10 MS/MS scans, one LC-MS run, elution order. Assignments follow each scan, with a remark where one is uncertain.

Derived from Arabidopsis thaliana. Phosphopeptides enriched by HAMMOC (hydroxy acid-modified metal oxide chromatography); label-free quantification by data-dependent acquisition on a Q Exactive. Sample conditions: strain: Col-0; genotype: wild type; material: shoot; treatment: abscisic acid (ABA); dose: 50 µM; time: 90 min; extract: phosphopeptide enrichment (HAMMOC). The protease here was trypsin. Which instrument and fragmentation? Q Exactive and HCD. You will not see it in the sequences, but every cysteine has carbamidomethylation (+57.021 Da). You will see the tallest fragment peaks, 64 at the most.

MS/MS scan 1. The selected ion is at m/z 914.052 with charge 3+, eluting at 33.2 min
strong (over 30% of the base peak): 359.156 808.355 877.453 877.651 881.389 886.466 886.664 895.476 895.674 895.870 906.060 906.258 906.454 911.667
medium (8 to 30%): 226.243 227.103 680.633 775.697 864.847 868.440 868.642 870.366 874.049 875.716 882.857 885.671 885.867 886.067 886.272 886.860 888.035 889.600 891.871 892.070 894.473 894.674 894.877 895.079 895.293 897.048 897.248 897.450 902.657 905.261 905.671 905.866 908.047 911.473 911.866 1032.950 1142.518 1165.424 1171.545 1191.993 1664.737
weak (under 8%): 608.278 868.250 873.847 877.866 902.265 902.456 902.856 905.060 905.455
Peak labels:
359.156: y(4)+
1165.424: b(10)+
895.870: b(16)-H3PO4++
1142.518: b(20)-H3PO4++
881.389: precursor-H3PO4+++
908.047: precursor-H2O+++
Interpretation: DS[Phospho]DPPRNSTDTDKSEYHDLKPEGG (prob. 50%); DSDPPRNS[Phospho]TDTDKSEYHDLKPEGG (prob. 5%); anything else (prob. 45%)
Localization is not certain.

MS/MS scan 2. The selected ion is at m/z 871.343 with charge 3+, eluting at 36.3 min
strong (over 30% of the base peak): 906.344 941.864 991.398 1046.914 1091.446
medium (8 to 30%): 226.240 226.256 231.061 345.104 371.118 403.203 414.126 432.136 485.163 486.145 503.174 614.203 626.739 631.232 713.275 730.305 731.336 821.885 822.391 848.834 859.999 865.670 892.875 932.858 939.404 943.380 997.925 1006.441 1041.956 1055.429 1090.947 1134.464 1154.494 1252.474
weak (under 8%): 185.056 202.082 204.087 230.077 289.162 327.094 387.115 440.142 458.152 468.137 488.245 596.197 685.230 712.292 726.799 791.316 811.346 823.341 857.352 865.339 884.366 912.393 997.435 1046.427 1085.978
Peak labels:
289.162: y(2)+
403.203: y(3)+
685.230: y(5)+
1252.474: y(11)+
626.739: y(11)++
726.799: y(13)++
791.316: y(14)++
848.834: y(15)++
906.344: y(16)++
941.864: y(17)++
991.398: y(18)++
1055.429: y(19)++
1090.947: y(20)++
1134.464: y(21)++
231.061: b(2)+
345.104: b(3)+
432.136: b(4)+
503.174: b(5)+
631.232: b(6)+
730.305: b(7)+
811.346: y(7)-H3PO4+
912.393: y(8)-H3PO4+
1154.494: y(11)-H3PO4+
857.352: y(16)-H3PO4++
892.875: y(17)-H3PO4++
932.858: y(17)-H2O++
1006.441: y(19)-H3PO4++
1046.427: y(19)-H2O++
1046.914: y(19)-NH3++
1041.956: y(20)-H3PO4++
327.094: b(3)-H2O+
414.126: b(4)-H2O+
485.163: b(5)-H2O+
486.145: b(5)-NH3+
614.203: b(6)-NH3+
712.292: b(7)-H2O+
713.275: b(7)-NH3+
865.339: precursor-H2O+++
865.670: precursor-NH3+++
202.082: internal NS
230.077: internal DN
1091.446: y(20)++ iso1
Interpretation: DDNSAQVADDESLGGQTSHS[Phospho]DNNR (prob. 85%); DDNSAQVADDESLGGQTS[Phospho]HSDNNR (prob. 10%)
Localization is not certain.
Formula: C96H151N34O50P
Bonds covered: 14 of 23

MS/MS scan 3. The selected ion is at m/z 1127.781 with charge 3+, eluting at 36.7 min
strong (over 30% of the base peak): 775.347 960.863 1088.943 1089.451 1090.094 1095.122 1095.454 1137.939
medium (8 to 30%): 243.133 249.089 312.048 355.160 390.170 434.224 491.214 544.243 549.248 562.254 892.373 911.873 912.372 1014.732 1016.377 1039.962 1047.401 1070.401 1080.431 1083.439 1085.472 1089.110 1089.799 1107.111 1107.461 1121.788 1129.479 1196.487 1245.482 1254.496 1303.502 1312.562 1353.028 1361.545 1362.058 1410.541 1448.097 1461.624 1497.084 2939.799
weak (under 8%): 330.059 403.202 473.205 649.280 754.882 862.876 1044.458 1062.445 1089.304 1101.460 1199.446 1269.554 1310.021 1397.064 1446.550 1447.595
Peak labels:
434.224: y(4)+
549.248: y(5)+
775.347: y(7)+
1070.401: y(9)+
1199.446: y(10)+
960.863: y(16)++
1137.939: y(19)++
1245.482: y(21)++
1410.541: y(24)++
243.133: b(2)+
390.170: b(3)+
491.214: b(4)+
562.254: b(5)+
649.280: b(6)+
892.373: b(8)+
1107.461: b(10)+
1461.624: b(13)+
1101.460: y(10)-H3PO4+
911.873: y(16)-H3PO4++
1016.377: y(17)-NH3++
1088.943: y(19)-H3PO4++
1196.487: y(21)-H3PO4++
1361.545: y(24)-H3PO4++
1397.064: y(25)-H3PO4++
1447.595: y(26)-H3PO4++
473.205: b(4)-H2O+
544.243: b(5)-H2O+
1089.451: b(10)-H2O+
1269.554: b(12)-CH4SO+
1083.439: b(19)-NH3++
1095.122: precursor-H3PO4+++
249.089: internal M[Oxidation]T
355.160: internal QPE
912.372: y(16)-H3PO4++ iso1
1095.454: precursor-H3PO4+++ iso1
1362.058: y(24)-H3PO4++ iso1
1448.097: y(26)-H3PO4++ iso1
Interpretation: LEM[Oxidation]TASQDSQPEQPKS[Phospho]EAEES[Phospho]QPEDSEAK (prob. 90%)
Formula: C129H207N35O65P2S
Bonds covered: 13 of 28

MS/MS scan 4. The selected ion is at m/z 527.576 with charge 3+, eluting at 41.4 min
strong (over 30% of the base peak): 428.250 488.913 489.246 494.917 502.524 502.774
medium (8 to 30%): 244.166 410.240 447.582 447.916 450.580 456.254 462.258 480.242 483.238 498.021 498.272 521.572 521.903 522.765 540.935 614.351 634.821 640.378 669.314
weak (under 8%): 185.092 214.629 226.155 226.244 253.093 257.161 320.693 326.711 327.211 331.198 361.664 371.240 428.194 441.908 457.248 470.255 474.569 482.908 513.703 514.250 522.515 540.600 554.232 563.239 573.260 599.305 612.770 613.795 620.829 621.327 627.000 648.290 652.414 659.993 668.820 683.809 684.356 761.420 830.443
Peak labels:
244.166: y(2)+
331.198: y(3)+
428.250: y(4)+
214.629: y(4)++
614.351: y(6)+
761.420: y(7)+
257.161: b(2)+
226.155: y(2)-H2O+
410.240: y(4)-H2O+
830.443: y(8)-H3PO4+
613.795: y(11)-H3PO4++
361.664: b(6)-H3PO4++
668.820: b(12)-H3PO4++
494.917: precursor-H3PO4+++
521.572: precursor-H2O+++
521.903: precursor-NH3+++
Interpretation: KQS[Phospho]KTS[Phospho]FSVPSPK (prob. 65%); KQSKT[Phospho]S[Phospho]FSVPSPK (prob. 20%); KQS[Phospho]KT[Phospho]SFSVPSPK (prob. 10%)
Localization is not certain.

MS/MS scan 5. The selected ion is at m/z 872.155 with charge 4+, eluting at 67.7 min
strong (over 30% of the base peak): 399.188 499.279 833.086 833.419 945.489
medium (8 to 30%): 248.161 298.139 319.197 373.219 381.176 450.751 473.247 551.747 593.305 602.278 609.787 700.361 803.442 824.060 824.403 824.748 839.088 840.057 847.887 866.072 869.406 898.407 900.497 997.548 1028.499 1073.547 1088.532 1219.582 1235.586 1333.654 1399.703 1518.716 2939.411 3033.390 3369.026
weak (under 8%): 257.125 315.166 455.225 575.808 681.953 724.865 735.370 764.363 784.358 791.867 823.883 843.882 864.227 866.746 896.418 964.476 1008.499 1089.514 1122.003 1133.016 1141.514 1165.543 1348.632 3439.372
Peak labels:
248.161: y(2)+
319.197: y(3)+
945.489: y(9)+
473.247: y(9)++
1073.547: y(10)+
1399.703: y(13)+
700.361: y(13)++
847.887: y(15)++
898.407: y(16)++
602.278: b(6)+
298.139: b(3)-H2O+
399.188: b(4)-H2O+
455.225: internal PTQQ
Interpretation: [Acetyl]-ATTTNATTTATQQQTQTQS[Phospho]PTQQPSAEELATK (prob. 90%)
Formula: C138H230N41O62P
Bonds covered: 8 of 31
Protein match: F16P17.2 protein (At1g62870, Q9LQ19)
Species: Arabidopsis thaliana

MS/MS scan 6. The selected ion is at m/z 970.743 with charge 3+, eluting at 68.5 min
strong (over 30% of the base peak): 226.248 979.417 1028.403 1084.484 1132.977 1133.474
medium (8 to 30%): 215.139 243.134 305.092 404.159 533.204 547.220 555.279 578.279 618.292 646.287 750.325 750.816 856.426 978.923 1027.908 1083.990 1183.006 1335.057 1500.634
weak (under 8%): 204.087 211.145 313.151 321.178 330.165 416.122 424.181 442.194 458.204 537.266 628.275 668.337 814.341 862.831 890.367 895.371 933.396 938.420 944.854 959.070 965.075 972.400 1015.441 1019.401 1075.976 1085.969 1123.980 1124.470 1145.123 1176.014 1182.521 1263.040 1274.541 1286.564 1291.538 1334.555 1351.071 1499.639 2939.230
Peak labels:
321.178: y(3)+
578.279: y(6)+
750.325: y(8)+
1015.441: y(11)+
1499.639: y(16)+
1027.908: y(21)++
1132.977: y(23)++
1182.521: y(24)++
1334.555: y(27)++
243.134: b(2)+
330.165: b(3)+
547.220: b(5)+
646.287: b(6)+
856.426: b(8)+
978.923: y(21)-H3PO4++
1019.401: y(21)-NH3++
1083.990: y(23)-H3PO4++
1123.980: y(23)-H2O++
1124.470: y(23)-NH3++
628.275: b(6)-H2O+
215.139: a(2)+
618.292: a(6)+
965.075: precursor-NH3+++
305.092: internal SGC
404.159: internal SGCV
1028.403: y(21)++ iso1
1133.474: y(23)++ iso1
1335.057: y(27)++ iso1
1500.634: y(16)+ iso1
Interpretation: IESGCVPLPAYGS[Phospho]PEGSNGHAGDEGASSK (prob. 90%)
Formula: C117H181N34O49PS
Bonds covered: 10 of 28

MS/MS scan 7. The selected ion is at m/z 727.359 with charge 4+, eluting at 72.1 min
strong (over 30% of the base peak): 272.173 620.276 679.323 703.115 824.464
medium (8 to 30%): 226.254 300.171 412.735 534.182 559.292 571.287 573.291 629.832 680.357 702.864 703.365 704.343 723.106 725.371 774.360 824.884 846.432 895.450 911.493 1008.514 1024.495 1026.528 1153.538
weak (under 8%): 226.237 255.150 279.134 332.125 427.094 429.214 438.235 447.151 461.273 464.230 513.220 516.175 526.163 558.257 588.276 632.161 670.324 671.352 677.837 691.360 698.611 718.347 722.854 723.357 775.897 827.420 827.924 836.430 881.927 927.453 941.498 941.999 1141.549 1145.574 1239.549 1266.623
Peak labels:
272.173: y(2)+
513.220: y(8)++
774.360: y(14)++
824.884: y(15)++
1008.514: b(8)+
1145.574: b(9)+
573.291: b(9)++
629.832: b(10)++
680.357: b(11)++
836.430: b(15)++
941.498: b(17)++
927.453: y(8)-H3PO4+
464.230: y(8)-H3PO4++
725.371: y(14)-H3PO4++
775.897: y(15)-H3PO4++
671.352: b(11)-H2O++
827.420: b(15)-H2O++
702.864: precursor-H3PO4++++
722.854: precursor-H2O++++
723.106: precursor-NH3++++
703.115: precursor-H3PO4++++ iso1
703.365: precursor-H3PO4++++ iso2
723.357: precursor-NH3++++ iso1
827.924: b(15)-H2O++ iso1
941.999: b(17)++ iso1
Interpretation: YSYDRPLLHITPGASPLPTHNHS[Phospho]PR (prob. 85%); anything else (prob. 15%)
Formula: C127H193N38O39P
Bonds covered: 7 of 24

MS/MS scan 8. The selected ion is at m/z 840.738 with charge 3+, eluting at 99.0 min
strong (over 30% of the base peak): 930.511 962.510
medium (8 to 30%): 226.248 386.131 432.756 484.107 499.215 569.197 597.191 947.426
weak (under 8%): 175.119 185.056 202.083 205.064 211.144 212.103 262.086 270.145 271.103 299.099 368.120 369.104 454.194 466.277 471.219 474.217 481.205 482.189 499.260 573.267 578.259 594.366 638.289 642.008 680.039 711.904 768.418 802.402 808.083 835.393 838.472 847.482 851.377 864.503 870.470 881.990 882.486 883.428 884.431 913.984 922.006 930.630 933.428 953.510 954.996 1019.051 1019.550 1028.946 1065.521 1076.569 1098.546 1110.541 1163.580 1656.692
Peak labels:
175.119: y(1)+
864.503: y(7)+
432.756: y(7)++
594.366: y(10)++
768.418: y(13)++
870.470: y(15)++
913.984: y(16)++
962.510: y(17)++
1019.051: y(18)++
1076.569: y(19)++
202.083: b(2)+
484.107: b(4)+
597.191: b(5)+
1656.692: b(15)+
847.482: y(7)-NH3+
838.472: y(15)-CH4SO++
881.990: y(16)-CH4SO++
930.511: y(17)-CH4SO++
953.510: y(17)-H2O++
185.056: b(2)-NH3+
271.103: b(3)-H3PO4+
386.131: b(4)-H3PO4+
499.215: b(5)-H3PO4+
569.197: a(5)+
808.083: precursor-H3PO4+++
211.144: internal IP
882.486: y(16)-CH4SO++ iso1
1019.550: y(18)++ iso1
Interpretation: SNS[Phospho]DIPSGFNSM[Oxidation]PLIPPRPLER (prob. 90%)
Formula: C106H171N30O37PS
Bonds covered: 10 of 21

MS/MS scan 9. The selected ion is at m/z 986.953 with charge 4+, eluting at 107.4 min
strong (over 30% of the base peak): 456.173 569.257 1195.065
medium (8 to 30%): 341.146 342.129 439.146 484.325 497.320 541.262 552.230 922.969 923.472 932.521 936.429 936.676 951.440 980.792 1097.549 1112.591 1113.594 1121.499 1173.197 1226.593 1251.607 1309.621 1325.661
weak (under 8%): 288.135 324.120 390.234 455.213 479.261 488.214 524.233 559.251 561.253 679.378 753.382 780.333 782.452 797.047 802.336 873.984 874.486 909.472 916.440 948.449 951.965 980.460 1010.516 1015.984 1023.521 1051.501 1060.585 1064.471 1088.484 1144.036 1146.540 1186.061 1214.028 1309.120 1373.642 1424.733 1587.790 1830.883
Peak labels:
497.320: y(4)+
1121.499: y(10)+
561.253: y(10)++
1144.036: y(21)++
951.440: b(8)+
780.333: b(13)++
1023.521: y(10)-H3PO4+
Interpretation: DYHDHIGLPYM[Oxidation]NSVGTADEFFLATIPESSGS[Phospho]PPKR (prob. 45%); DYHDHIGLPYM[Oxidation]NSVGTADEFFLATIPESS[Phospho]GSPPKR (prob. 5%); DYHDHIGLPYM[Oxidation]NSVGTADEFFLATIPES[Phospho]SGSPPKR (prob. 5%); anything else (prob. 45%)
Localization is not certain.

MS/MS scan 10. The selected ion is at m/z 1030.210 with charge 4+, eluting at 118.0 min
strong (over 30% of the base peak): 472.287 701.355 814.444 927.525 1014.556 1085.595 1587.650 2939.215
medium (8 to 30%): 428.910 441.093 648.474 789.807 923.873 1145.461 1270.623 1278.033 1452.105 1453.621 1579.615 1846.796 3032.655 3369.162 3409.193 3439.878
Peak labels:
472.287: y(4)+
701.355: y(6)+
814.444: y(7)+
927.525: y(8)+
1014.556: y(9)+
1085.595: y(10)+
1270.623: y(23)++
789.807: b(16)++
1587.650: b(31)-NH3++
Interpretation: SSKPESASGSSTSS[Phospho]AM[Oxidation]PGLNFNAFDFSNMASILNDPSIR (prob. 5%); SSKPES[Phospho]ASGSSTSSAM[Oxidation]PGLNFNAFDFSNMASILNDPSIR (prob. 5%); SS[Phospho]KPESASGSSTSSAM[Oxidation]PGLNFNAFDFSNMASILNDPSIR (prob. 5%); S[Phospho]SKPESASGSSTSSAM[Oxidation]PGLNFNAFDFSNMASILNDPSIR (prob. 5%); anything else (prob. 80%)
Localization is not certain.